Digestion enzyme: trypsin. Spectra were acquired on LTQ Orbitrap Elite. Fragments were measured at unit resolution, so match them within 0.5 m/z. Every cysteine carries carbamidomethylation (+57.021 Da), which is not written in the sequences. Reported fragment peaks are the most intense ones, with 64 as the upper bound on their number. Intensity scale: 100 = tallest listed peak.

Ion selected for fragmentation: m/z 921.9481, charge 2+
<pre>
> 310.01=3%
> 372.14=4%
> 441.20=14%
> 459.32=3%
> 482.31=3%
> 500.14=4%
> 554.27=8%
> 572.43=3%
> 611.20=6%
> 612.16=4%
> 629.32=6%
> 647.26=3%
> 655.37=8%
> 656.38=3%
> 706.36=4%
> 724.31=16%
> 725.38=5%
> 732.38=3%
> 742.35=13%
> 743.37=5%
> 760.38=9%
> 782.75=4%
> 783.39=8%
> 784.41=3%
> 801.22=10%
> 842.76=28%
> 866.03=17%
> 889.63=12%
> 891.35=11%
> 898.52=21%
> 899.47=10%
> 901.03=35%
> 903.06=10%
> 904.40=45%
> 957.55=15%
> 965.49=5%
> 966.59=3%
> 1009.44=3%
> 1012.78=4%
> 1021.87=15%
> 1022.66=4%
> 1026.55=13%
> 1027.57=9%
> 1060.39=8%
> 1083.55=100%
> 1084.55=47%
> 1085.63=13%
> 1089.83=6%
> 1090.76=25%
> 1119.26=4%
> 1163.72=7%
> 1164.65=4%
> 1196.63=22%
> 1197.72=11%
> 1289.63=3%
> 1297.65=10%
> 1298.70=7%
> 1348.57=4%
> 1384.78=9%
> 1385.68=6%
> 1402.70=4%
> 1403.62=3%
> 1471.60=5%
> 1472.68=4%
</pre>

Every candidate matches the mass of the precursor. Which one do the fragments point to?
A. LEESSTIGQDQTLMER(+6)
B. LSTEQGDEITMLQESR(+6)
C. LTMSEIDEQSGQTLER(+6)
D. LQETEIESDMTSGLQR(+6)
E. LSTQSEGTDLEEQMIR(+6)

A. b and y ions matched in the spectrum: 20 for A, 1 for B, 1 for C, 2 for D and 1 for E.

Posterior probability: 0.99
Explained peaks: 554.27 [y4], 655.37 [y5], 783.39 [y6], 898.52 [y7], 1026.55 [y8], 1083.55 [y9], 1196.63 [y10], 1297.65 [y11], 1384.78 [y12], 1471.60 [y13], 801.22 [y14(2+)], 372.14 [b3], 459.32 [b4], 647.26 [b6], 760.38 [b7], 1060.39 [b10], 1289.63 [b12], 1402.70 [b13], 1009.44 [y8-17], 629.32 [b6-18], 742.35 [b7-18], 732.38 [a7], 441.20 [y3 or b4-18], 656.38 [y5+i], 784.41 [y6+i], 899.47 [y7+i], 1027.57 [y8+i], 1084.55 [y9+i], 1197.72 [y10+i], 1298.70 [y11+i], 1403.62 [b13+i], 1472.68 [y13+i]